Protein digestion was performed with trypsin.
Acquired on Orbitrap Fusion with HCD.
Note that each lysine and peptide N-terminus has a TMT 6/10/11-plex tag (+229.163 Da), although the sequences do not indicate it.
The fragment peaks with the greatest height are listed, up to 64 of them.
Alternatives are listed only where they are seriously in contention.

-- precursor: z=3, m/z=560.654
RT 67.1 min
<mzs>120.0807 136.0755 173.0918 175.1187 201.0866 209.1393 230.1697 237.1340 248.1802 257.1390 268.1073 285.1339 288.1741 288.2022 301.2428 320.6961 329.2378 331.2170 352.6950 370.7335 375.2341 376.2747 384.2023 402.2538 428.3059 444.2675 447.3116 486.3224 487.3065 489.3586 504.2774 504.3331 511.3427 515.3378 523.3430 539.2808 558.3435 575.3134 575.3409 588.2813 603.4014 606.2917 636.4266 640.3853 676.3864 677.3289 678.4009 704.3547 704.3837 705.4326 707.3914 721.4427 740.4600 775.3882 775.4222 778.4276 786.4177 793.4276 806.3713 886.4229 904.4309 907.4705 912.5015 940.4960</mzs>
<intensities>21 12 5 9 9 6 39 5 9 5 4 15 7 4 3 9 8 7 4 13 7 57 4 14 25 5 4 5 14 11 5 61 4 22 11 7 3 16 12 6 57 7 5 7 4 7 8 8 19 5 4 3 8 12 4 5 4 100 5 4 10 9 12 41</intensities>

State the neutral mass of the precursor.
Multiplying (m/z − 1.00728) by 3 gives a neutral mass of 1678.940 Da.

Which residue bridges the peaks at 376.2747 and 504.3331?
The distance between the peaks is 128.0584, which fits the residue mass of glutamine (Q), 128.0586.

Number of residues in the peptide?
Its length is 10 residues.

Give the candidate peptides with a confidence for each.
TALYDFHVQK, probability 99%

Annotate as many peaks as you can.
120.0807	immonium F
136.0755	immonium Y
209.1393	internal-HV-CO
230.1697	tag ion
237.1340	internal-HV
257.1390	internal-FH-CO
285.1339	internal-FH
331.2170	b1
370.7335	y4++
376.2747	y1
384.2023	internal-FHV
402.2538	b2
444.2675	y5++
486.3224	y2-H2O
487.3065	y2-NH3
504.3331	y2
515.3378	b3
539.2808	b7++
603.4014	y3
678.4009	b4
740.4600	y4
775.4222	b5-H2O
793.4276	b5
912.5015	a6
940.4960	b6

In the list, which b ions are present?
b1, b2, b3, b4, b5, b6 and b7.

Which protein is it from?
Aminomethyltransferase (Gcst, Q5BII9), residues 32 to 41.